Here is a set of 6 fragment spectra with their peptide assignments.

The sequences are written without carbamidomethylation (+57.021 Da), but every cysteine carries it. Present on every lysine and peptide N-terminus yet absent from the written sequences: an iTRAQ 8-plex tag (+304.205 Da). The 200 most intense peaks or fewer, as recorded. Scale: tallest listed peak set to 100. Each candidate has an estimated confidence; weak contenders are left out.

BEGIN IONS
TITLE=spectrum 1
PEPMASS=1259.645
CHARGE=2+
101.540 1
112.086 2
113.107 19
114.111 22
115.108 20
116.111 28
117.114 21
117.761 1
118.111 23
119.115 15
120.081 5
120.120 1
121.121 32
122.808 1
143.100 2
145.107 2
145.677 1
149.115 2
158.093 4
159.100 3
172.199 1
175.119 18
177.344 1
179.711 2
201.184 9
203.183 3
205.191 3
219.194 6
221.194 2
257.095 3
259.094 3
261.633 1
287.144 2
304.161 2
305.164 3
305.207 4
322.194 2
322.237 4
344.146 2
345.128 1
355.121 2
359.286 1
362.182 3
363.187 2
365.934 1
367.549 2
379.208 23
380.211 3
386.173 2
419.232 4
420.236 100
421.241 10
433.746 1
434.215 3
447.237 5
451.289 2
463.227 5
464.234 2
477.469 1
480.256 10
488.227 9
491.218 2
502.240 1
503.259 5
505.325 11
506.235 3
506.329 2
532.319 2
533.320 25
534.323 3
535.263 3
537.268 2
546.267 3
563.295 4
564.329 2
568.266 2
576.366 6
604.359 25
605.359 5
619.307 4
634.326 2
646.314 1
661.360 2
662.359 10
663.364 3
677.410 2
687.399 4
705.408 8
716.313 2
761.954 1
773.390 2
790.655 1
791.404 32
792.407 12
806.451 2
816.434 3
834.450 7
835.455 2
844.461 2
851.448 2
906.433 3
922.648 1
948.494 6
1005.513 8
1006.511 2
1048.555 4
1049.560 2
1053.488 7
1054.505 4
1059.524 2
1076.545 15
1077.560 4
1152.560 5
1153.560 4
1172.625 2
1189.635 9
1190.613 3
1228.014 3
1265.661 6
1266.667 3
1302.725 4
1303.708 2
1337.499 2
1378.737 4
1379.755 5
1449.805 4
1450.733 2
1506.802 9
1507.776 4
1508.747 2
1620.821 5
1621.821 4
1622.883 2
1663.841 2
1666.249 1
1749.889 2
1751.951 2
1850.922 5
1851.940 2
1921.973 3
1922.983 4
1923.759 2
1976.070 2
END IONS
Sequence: DLATENGALLVFDEVM[+15.9949]TGFR
Estimated confidence: 99%
Elemental formula: C104[13C]7H176N27[15N]O36S
Share of listed intensity explained: 74%
Neutral mass: 2517.275 Da
Peaks accounted for:
  420.236 b1
  121.121 reporter ion
  791.404 y7-CH4SO
  116.111 reporter ion
  533.320 b2
  604.359 b3
  379.208 y3
  118.111 reporter ion
  114.111 reporter ion
  117.114 reporter ion
  115.108 reporter ion
  113.107 reporter ion
  175.119 y1
  119.115 reporter ion
  1076.545 b8
  792.407 y7-CH4SO isotope
  505.325 a2
  480.256 y4
  421.241 b1 isotope
  662.359 y6-CH4SO
  1506.802 y14-CH4SO
  1189.635 b9
  1005.513 b7
  705.408 b4
  834.450 b5
  948.494 b6
  576.366 a3
  1152.560 y10-CH4SO
  1850.922 y17-CH4SO
  605.359 b3 isotope
  463.227 y4-NH3
  1048.555 a8
  563.295 y5-CH4SO
  1922.983 y18-CH4SO isotope
  687.399 b4-H2O
  1378.737 y12-CH4SO
  1302.725 b10
  158.093 y1-NH3
  1153.560 y10-CH4SO isotope
  305.164 y2-NH3
  906.433 y8-CH4SO
  816.434 b5-H2O
  534.323 b2 isotope
  380.211 y3 isotope
  1921.973 y18-CH4SO
  362.182 y3-NH3
  663.364 y6-CH4SO isotope
  677.410 a4
  1749.889 y16-CH4SO
  1851.940 y17-CH4SO isotope
  1049.560 a8 isotope
  112.086 immonium R-NH3
  344.146 internal DEV
  806.451 a5
  464.234 y4-NH3 isotope
  1059.524 b8-NH3
  1006.511 b7 isotope
  506.329 a2 isotope
  835.455 b5 isotope
  120.120 reporter ion

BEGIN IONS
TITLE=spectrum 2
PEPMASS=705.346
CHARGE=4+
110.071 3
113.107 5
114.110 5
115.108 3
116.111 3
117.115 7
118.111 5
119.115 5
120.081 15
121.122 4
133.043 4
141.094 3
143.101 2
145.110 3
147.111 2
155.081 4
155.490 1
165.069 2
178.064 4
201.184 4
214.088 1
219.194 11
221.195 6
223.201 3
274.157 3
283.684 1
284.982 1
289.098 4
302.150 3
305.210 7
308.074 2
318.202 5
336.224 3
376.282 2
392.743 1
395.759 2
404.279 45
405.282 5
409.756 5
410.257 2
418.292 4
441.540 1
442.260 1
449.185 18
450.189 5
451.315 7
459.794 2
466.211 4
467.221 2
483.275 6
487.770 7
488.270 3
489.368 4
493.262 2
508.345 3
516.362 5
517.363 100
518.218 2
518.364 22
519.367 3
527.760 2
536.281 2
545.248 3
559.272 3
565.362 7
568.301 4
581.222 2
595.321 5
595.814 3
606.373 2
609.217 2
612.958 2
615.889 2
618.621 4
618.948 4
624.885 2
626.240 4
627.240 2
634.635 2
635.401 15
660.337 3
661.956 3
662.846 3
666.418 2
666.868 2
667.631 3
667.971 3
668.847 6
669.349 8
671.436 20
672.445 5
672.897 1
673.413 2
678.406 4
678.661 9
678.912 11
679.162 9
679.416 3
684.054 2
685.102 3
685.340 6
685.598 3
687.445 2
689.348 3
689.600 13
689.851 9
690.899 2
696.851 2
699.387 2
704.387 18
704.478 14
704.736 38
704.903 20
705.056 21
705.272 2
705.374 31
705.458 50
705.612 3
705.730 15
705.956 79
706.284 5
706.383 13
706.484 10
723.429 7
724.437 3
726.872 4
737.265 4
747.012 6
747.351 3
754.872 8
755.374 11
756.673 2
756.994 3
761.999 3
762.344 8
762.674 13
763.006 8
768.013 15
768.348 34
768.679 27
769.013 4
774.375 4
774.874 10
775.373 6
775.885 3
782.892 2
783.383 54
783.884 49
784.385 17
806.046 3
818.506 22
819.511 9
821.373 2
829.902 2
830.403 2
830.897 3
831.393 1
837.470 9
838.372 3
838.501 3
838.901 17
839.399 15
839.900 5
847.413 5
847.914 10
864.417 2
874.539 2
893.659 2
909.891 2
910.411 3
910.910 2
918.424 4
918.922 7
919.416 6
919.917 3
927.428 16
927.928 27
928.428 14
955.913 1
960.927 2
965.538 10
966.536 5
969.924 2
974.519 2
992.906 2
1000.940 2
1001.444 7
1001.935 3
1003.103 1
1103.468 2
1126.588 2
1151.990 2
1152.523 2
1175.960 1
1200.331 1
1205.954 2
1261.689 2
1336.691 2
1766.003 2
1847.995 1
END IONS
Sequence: VIPGFM[+15.9949]CQGGDFTNHNGTGGK
Estimated confidence: 99%
Elemental formula: C107[13C]14H188N34[15N]2O37S2
Share of listed intensity explained: 53%
Neutral mass: 2817.355 Da
Peaks accounted for:
  517.363 b2
  783.383 y13^2
  783.884 y13^2 isotope
  404.279 b1
  768.348 y19^3 isotope
  768.679 y19^3 2nd isotope
  927.928 y15^2 isotope
  518.364 b2 isotope
  818.506 b5
  671.436 b4
  449.185 internal PGFM[+15.9949]
  838.901 y14-NH3^2
  784.385 y13^2 2nd isotope
  927.428 y15^2
  768.013 y19^3
  839.399 y14-NH3^2 isotope
  928.428 y15^2 2nd isotope
  755.374 y12^2 isotope
  774.874 y13-NH3^2
  847.914 y14^2 isotope
  965.538 b6
  837.470 y6
  819.511 b5 isotope
  669.349 y10^2 isotope
  754.872 y12^2
  117.115 reporter ion
  565.362 y3
  723.429 y5
  305.210 whole tag
  451.315 y1
  487.770 y7^2
  918.922 y15-NH3^2
  668.847 y10^2
  775.373 y13-NH3^2 isotope
  919.416 y15-NH3^2 isotope
  672.445 b4 isotope
  847.413 y14^2
  450.189 internal PGFM[+15.9949] isotope
  118.111 reporter ion
  114.110 reporter ion
  405.282 b1 isotope
  966.536 b6 isotope
  595.321 y9^2
  839.900 y14-NH3^2 2nd isotope
  119.115 reporter ion
  113.107 reporter ion
  133.043 immonium C(cam)
  121.122 reporter ion
  918.424 y15-H2O^2
  489.368 a2
  618.621 y15^3
  155.081 internal PG
  769.013 y19^3 3rd isotope
  774.375 y13-H2O^2
  289.098 internal CQ
  689.348 parent-CH4SO^4
  667.971 y16^3 isotope
  115.108 reporter ion
  488.270 y7^2 isotope
  508.345 y2
  519.367 b2 2nd isotope
  116.111 reporter ion
  667.631 y16^3
  724.437 y5 isotope
  302.150 internal PGF
  919.917 y15-NH3^2 2nd isotope
  660.337 y10-NH3^2
  110.071 immonium H
  376.282 a1
  609.217 internal PGFM[+15.9949]C
  974.519 y7
  308.074 internal M[+15.9949]C
  1000.940 y16^2
  536.281 y8-NH3^2
  1336.691 y10

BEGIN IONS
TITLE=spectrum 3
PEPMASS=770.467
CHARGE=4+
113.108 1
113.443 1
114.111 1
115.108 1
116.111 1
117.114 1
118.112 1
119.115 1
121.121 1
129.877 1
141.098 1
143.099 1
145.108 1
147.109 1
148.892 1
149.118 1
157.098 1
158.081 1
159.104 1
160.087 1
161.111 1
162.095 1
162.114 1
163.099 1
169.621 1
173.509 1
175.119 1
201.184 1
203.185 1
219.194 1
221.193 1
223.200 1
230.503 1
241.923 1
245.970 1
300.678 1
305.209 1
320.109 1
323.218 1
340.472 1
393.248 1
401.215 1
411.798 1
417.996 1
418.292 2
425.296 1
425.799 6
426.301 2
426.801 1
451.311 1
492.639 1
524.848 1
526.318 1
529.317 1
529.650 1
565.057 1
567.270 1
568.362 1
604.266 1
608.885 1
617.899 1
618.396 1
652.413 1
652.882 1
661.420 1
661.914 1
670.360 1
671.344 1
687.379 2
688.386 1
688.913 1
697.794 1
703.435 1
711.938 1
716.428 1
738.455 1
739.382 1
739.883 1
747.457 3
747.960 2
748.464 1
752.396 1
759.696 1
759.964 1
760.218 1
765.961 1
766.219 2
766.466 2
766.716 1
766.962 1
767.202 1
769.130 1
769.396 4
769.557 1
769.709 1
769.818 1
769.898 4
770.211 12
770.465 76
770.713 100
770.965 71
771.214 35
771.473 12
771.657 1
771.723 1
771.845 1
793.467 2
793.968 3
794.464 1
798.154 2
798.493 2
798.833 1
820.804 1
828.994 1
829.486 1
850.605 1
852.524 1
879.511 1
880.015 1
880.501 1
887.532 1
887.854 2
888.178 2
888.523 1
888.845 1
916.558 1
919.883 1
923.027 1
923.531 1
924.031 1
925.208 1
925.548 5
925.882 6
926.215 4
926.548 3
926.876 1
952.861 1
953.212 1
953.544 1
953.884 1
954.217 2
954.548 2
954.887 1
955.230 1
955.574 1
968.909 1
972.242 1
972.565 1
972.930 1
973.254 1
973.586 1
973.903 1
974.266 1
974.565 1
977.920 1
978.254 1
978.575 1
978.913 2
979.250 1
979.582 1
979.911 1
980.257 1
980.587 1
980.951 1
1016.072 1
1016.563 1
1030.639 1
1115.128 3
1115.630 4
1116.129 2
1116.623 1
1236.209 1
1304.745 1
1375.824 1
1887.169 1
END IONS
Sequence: LKPTSVSTAPIAGQKPGTSGLR
Estimated confidence: 99%
Elemental formula: C115[13C]21H236N37[15N]3O39
Share of listed intensity explained: 77%
Neutral mass: 3077.839 Da
Peaks accounted for:
  770.713 parent^4 isotope
  770.465 parent^4
  770.965 parent^4 2nd isotope
  771.214 parent^4 3rd isotope
  425.799 b2^2
  1115.630 y20^2 isotope
  1115.128 y20^2
  793.968 y13^2 isotope
  747.457 b9^2
  687.379 y7
  793.467 y13^2
  766.466 parent-NH3^4 isotope
  426.301 b2^2 isotope
  887.854 y21^3
  747.960 b9^2 isotope
  798.493 b15^3 isotope
  766.219 parent-NH3^4
  418.292 b1
  798.154 b15^3
  1116.129 y20^2 2nd isotope
  766.716 parent-NH3^4 2nd isotope
  923.027 y16^2
  923.531 y16^2 isotope
  765.961 parent-H2O^4
  766.962 parent-NH3^4 3rd isotope
  117.114 reporter ion
  121.121 reporter ion
  688.386 y7 isotope
  798.833 b15^3 2nd isotope
  617.899 b6^2
  305.209 whole tag
  879.511 y15^2
  113.108 reporter ion
  118.112 reporter ion
  738.455 b9-H2O^2
  1116.623 y20^2 3rd isotope
  119.115 reporter ion
  661.420 b7^2
  711.938 b8^2
  794.464 y13^2 2nd isotope
  116.111 reporter ion
  652.882 y10^2
  115.108 reporter ion
  748.464 b9^2 2nd isotope
  114.111 reporter ion
  1016.072 y18^2
  175.119 y1
  568.362 b5^2
  618.396 b6^2 isotope
  852.524 b11^2
  880.015 y15^2 isotope
  703.435 b8-NH3^2
  850.605 b2
  524.848 b4^2
  529.317 y13^3
  924.031 y16^2 2nd isotope
  828.994 y14^2
  1304.745 y10
  529.650 y13^3 isotope
  608.885 b6-H2O^2
  426.801 b2^2 2nd isotope
  670.360 y7-NH3
  916.558 b13^2
  652.413 b7-H2O^2
  968.909 b21^3

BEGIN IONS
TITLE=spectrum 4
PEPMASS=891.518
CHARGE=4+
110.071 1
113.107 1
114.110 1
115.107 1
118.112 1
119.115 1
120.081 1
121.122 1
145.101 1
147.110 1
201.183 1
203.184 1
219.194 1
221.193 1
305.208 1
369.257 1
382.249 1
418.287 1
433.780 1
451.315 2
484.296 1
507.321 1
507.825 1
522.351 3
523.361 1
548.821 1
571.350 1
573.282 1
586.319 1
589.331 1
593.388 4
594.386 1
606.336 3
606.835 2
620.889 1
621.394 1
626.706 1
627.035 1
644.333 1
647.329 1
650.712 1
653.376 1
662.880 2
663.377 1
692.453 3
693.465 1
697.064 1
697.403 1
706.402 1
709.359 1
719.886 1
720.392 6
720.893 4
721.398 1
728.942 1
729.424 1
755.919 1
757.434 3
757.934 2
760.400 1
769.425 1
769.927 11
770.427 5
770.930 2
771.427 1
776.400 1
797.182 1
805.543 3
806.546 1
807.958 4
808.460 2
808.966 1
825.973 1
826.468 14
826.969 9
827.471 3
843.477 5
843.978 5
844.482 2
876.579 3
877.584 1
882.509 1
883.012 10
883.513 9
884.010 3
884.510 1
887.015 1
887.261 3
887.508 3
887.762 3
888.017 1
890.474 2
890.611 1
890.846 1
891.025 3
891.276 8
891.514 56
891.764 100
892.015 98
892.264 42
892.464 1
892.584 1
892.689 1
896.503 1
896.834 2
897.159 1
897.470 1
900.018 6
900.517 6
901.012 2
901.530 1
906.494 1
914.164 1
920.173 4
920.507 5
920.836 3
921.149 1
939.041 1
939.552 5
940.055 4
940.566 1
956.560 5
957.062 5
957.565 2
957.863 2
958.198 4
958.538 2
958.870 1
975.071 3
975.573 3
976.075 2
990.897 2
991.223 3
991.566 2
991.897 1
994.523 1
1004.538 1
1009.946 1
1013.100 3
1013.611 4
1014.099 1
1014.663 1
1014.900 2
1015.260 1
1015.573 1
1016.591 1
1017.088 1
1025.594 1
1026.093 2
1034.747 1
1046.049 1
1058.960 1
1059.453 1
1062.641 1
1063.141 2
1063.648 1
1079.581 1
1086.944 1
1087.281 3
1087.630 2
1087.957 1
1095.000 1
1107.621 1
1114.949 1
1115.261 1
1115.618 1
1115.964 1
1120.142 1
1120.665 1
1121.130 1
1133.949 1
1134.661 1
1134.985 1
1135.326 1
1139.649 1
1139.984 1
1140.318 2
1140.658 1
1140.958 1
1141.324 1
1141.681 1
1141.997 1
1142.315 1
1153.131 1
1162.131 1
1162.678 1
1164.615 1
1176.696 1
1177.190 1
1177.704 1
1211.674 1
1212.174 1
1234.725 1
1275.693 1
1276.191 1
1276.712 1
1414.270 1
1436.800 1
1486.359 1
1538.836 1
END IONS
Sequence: KETEDLDVIIIATGSEVQHALVAAK
Estimated confidence: 99%
Elemental formula: C137[13C]21H268N39[15N]3O49
Share of listed intensity explained: 87%
Neutral mass: 3562.043 Da
Peaks accounted for:
  891.764 parent^4 isotope
  892.015 parent^4 2nd isotope
  891.514 parent^4
  892.264 parent^4 3rd isotope
  826.468 b9^2
  769.927 b8^2
  883.012 b10^2
  826.969 b9^2 isotope
  883.513 b10^2 isotope
  720.392 b7^2
  900.517 y15^2 isotope
  900.018 y15^2
  843.477 y14^2
  957.062 y16^2 isotope
  920.507 b20^3 isotope
  770.427 b8^2 isotope
  956.560 y16^2
  843.978 y14^2 isotope
  939.552 b11^2
  593.388 y3
  940.055 b11^2 isotope
  720.893 b7^2 isotope
  920.173 b20^3
  958.198 b21^3 isotope
  807.958 y13^2
  887.508 parent-NH3^4 isotope
  887.762 parent-NH3^4 2nd isotope
  920.836 b20^3 2nd isotope
  805.543 y5
  827.471 b9^2 2nd isotope
  692.453 y4
  757.434 y12^2
  1013.100 y17^2
  522.351 y2
  887.261 parent-NH3^4
  876.579 y6
  975.573 b12^2 isotope
  975.071 b12^2
  606.336 b5^2
  884.010 b10^2 2nd isotope
  991.223 b22^3 isotope
  958.538 b21^3 2nd isotope
  896.834 b19^3 isotope
  451.315 y1
  808.460 y13^2 isotope
  957.863 b21^3
  901.012 y15^2 2nd isotope
  957.565 y16^2 2nd isotope
  990.897 b22^3
  757.934 y12^2 isotope
  770.930 b8^2 2nd isotope
  662.880 b6^2
  991.566 b22^3 2nd isotope
  606.835 b5^2 isotope
  844.482 y14^2 2nd isotope
  1026.093 b13^2 isotope
  1063.141 y18^2 isotope
  976.075 b12^2 2nd isotope
  1062.641 y18^2
  887.015 parent-H2O^4
  119.115 reporter ion
  896.503 b19^3
  877.584 y6 isotope
  888.017 parent-NH3^4 3rd isotope
  507.321 y7^2
  991.897 b22^3 3rd isotope
  1025.594 b13^2
  1162.131 b16^2
  663.377 b6^2 isotope
  1211.674 b5
  808.966 y13^2 2nd isotope
  118.112 reporter ion
  1141.681 y8
  1276.191 b18^2 isotope
  548.821 b4^2
  721.398 b7^2 2nd isotope
  806.546 y5 isotope
  507.825 y7^2 isotope
  1063.648 y18^2 2nd isotope
  1120.142 y19^2
  1176.696 y20^2
  620.889 y9^2
  110.071 immonium H
  771.427 b8^2 3rd isotope
  1275.693 b18^2
  594.386 y3 isotope
  115.107 reporter ion
  121.122 reporter ion
  884.510 b10^2 3rd isotope
  113.107 reporter ion
  1016.591 b13-H2O^2
  369.257 b1^2
  958.870 b21^3 3rd isotope
  1153.131 b16-H2O^2
  571.350 y8^2
  621.394 y9^2 isotope
  433.780 b2^2
  1538.836 b8
  1177.190 y20^2 isotope
  1017.088 b13-H2O^2 isotope
  114.110 reporter ion
  484.296 b3^2

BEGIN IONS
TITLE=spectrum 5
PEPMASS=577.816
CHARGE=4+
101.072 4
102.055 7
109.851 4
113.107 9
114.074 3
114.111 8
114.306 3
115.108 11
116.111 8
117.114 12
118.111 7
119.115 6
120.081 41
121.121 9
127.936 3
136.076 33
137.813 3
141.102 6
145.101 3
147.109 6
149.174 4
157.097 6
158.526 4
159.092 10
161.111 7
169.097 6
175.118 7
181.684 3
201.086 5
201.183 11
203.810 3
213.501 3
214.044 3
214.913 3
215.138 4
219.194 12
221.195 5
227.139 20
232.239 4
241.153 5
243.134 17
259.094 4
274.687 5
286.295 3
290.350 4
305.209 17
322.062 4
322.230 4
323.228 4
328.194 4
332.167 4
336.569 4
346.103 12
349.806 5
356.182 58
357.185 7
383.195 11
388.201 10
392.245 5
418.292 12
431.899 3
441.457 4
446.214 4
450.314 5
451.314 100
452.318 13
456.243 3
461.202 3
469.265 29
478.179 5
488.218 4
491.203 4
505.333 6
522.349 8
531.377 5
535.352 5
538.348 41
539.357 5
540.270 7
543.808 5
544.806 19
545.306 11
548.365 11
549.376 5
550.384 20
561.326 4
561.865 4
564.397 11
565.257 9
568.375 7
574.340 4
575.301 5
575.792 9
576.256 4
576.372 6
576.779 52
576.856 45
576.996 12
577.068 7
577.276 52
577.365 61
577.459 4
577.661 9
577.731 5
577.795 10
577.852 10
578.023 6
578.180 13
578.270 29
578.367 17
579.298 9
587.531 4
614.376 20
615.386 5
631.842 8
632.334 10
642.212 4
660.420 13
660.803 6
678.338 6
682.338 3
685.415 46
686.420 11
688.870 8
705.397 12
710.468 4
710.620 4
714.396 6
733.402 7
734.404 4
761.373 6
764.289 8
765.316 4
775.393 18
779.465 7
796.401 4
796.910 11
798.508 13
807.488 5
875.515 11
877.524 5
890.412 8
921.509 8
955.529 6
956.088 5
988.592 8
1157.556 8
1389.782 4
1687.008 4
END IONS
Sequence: SIAELGIYPAVDPLDSTSR
Estimated confidence: 90%
Elemental formula: C95[13C]7H166N25[15N]O34
Share of listed intensity explained: 15%
Neutral mass: 2307.235 Da
Peaks accounted for:
  136.076 immonium Y
  775.393 y7
  117.114 reporter ion
  705.397 b4
  115.108 reporter ion
  875.515 b6
  548.365 a3
  388.201 y7^2
  121.121 reporter ion
  565.257 y5
  113.107 reporter ion
  114.111 reporter ion
  988.592 b7
  890.412 y8
  116.111 reporter ion
  1157.556 y11
  175.118 y1
  102.055 immonium E
  118.111 reporter ion
  119.115 reporter ion
  505.333 b2
  678.338 y6
  392.245 b1

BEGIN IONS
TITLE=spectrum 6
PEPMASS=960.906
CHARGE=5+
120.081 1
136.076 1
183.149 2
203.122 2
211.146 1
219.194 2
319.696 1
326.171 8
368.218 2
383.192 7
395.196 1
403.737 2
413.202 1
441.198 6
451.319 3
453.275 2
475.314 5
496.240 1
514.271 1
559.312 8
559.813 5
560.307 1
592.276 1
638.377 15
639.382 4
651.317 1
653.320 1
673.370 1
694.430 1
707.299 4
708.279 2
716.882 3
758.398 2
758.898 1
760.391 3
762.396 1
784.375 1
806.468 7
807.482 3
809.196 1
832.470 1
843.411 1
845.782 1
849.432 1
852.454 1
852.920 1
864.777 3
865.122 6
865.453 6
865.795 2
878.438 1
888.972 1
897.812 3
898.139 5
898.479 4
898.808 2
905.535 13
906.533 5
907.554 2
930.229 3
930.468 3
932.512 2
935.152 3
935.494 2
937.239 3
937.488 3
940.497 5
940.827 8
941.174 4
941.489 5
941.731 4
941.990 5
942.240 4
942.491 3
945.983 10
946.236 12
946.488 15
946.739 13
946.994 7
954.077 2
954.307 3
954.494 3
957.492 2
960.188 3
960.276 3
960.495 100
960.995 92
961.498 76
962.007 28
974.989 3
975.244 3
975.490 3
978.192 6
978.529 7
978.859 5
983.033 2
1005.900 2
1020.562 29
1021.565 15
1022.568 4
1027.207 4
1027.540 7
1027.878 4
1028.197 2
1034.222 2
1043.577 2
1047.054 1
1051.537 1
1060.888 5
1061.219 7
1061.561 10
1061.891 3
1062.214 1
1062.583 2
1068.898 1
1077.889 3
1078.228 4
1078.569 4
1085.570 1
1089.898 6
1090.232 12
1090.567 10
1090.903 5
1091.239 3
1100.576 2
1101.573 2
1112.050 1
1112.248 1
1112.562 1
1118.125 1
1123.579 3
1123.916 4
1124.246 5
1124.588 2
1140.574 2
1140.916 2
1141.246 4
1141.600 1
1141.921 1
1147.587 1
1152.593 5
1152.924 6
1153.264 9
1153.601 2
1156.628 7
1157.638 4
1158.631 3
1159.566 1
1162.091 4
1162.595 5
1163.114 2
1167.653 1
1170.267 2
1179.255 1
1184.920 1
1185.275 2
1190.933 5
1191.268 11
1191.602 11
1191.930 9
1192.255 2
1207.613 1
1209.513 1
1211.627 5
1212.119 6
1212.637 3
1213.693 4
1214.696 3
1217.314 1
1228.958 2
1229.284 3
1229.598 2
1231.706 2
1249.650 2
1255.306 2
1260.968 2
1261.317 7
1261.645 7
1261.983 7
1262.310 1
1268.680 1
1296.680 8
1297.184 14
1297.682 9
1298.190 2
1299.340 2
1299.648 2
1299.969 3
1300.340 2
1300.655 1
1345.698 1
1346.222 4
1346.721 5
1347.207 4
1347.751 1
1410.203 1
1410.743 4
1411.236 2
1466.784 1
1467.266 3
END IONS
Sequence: GIYPAVDPLDSTSTM[+15.9949]LQVGIVTEEHYATAENVKETLQR
Estimated confidence: 90%
Elemental formula: C196[13C]14H339N53[15N]2O70S
Share of listed intensity explained: 37%
Neutral mass: 4799.494 Da
Peaks accounted for:
  1020.562 b7
  638.377 b3
  1021.565 b7 isotope
  1297.184 y20^2 isotope
  905.535 b6
  1090.232 y26^3 isotope
  1191.268 y29^3 isotope
  1191.602 y29^3 2nd isotope
  1061.561 y25^3 2nd isotope
  1090.567 y26^3 2nd isotope
  1153.264 y28^3 2nd isotope
  1191.930 y29^3 3rd isotope
  1297.682 y20^2 2nd isotope
  940.827 y22^3 isotope
  326.171 internal DPL
  1296.680 y20^2
  383.192 internal PAVD
  1061.219 y25^3 isotope
  978.529 y23^3 isotope
  1027.540 y24^3 isotope
  806.468 b5
  1089.898 y26^3
  1212.119 y18^2 isotope
  1152.924 y28^3 isotope
  978.192 y23^3
  441.198 internal DPLD
  898.139 y21^3 isotope
  475.314 b2
  1090.903 y26^3 3rd isotope
  1060.888 y25^3
  1346.721 y21^2 isotope
  1124.246 y27^3 2nd isotope
  906.533 b6 isotope
  1190.933 y29^3
  1162.595 y17^2 isotope
  1152.593 y28^3
  940.497 y22^3
  978.859 y23^3 2nd isotope
  1211.627 y18^2
  1123.916 y27^3 isotope
  639.382 b3 isotope
  1022.568 b7 2nd isotope
  1027.878 y24^3 2nd isotope
  1346.222 y21^2
  1027.207 y24^3
  1162.091 y17^2
  898.479 y21^3 2nd isotope
  1061.891 y25^3 3rd isotope
  897.812 y21^3
  864.777 y20^3
  1123.579 y27^3
  1298.190 y20^2 3rd isotope
  1153.601 y28^3 3rd isotope
  1260.968 y31^3
  957.492 parent-NH3^5
  1124.588 y27^3 3rd isotope
  898.808 y21^3 3rd isotope
  832.470 y12^2
  136.076 immonium Y
  1047.054 y15^2
  1466.784 y23^2
  845.782 y19^3
  413.202 internal PLDS

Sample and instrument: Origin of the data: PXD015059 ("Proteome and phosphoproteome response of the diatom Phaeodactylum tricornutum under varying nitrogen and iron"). This one is from Phaeodactylum tricornutum. Protein cleavage by trypsin. Spectrometer: LTQ Orbitrap Velos.